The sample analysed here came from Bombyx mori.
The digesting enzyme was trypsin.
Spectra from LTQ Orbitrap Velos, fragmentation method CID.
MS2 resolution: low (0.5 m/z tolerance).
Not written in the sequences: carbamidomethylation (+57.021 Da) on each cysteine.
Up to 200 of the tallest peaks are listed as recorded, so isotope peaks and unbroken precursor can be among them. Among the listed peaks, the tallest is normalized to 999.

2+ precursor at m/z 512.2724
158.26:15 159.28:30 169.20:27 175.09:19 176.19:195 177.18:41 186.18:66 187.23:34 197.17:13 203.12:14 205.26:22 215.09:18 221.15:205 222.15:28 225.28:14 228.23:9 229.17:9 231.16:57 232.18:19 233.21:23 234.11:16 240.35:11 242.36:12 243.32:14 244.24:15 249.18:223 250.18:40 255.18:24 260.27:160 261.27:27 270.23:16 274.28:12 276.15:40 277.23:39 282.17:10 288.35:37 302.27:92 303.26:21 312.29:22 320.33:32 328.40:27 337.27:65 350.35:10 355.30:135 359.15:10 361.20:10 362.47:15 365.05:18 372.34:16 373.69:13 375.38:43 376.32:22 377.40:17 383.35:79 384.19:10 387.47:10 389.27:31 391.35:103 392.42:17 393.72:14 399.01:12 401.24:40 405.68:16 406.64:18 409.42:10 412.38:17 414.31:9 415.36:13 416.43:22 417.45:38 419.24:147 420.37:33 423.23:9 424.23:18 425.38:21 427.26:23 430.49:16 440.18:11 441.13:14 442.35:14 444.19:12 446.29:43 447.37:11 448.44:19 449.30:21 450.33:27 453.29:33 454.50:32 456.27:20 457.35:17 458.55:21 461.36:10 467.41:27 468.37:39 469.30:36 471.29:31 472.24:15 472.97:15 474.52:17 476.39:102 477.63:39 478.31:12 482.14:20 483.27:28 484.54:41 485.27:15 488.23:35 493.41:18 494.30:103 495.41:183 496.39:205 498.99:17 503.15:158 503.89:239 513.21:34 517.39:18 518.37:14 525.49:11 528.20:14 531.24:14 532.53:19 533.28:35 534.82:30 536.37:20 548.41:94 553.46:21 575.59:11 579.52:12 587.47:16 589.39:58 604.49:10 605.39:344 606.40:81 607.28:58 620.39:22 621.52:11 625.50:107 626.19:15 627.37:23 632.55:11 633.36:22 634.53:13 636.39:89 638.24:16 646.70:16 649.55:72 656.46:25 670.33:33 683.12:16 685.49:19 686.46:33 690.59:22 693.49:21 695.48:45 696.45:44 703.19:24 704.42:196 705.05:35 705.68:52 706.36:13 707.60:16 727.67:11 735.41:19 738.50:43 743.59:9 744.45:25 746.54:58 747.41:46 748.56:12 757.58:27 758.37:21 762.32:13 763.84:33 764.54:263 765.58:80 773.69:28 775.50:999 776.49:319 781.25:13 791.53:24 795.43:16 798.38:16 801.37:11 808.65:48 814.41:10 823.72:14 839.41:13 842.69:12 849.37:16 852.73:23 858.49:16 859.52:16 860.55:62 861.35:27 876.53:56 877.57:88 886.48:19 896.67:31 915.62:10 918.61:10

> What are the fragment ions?
221.15: a2
231.16: b2-H2O
249.18: b2
260.27: y2
302.27: b3-H2O
320.33: b3
375.38: y3
391.35: a4
419.24: b4
420.37: b4 iso1
476.39: y4
503.15: parent-H2O^2+
548.41: b5
605.39: y5
606.40: y5 iso1
686.46: y6-H2O
704.42: y6
764.54: b7
765.58: b7 iso1
775.50: y7
776.49: y7 iso1
876.53: y8
877.57: b8

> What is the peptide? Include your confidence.
FTAVETDIK (99%)

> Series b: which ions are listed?
b2, b3, b4, b5, b7 and b8.